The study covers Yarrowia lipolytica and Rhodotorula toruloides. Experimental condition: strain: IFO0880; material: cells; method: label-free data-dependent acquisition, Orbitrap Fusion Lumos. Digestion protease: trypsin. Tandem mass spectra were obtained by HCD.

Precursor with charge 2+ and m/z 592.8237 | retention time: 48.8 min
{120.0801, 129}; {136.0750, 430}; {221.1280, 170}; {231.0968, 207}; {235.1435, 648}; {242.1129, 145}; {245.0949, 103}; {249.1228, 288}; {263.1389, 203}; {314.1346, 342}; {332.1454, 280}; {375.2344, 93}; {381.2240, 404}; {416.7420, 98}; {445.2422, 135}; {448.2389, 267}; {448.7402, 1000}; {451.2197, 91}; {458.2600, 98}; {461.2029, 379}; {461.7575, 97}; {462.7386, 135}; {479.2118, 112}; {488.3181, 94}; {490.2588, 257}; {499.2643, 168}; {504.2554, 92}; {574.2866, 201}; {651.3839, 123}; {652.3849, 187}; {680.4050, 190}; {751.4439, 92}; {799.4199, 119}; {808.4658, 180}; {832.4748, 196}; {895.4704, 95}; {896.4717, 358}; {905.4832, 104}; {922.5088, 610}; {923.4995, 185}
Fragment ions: y3 +PHK (381.2240) | y6 +SVL (680.4050) | y7 +A (751.4439) | y8 +G (808.4658) | y9 +N (922.5088) | y9++ (461.7575) | b2 +YV (263.1389) | y9-NH3 (905.4832) | a2 (235.1435) | imm(Y) (136.0750)
Rank 1: YVNGASVLPHK
How sure: 0.99
Alternative assignments: -
Modifications: none; Formula: C54H85N15O15; Monoisotopic mass: 1183.6350 Da; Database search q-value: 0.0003; Protein's organism: Rhodotorula toruloides; Precursor neutral mass: 1183.633 Da; Specificity: one end was not made by the enzyme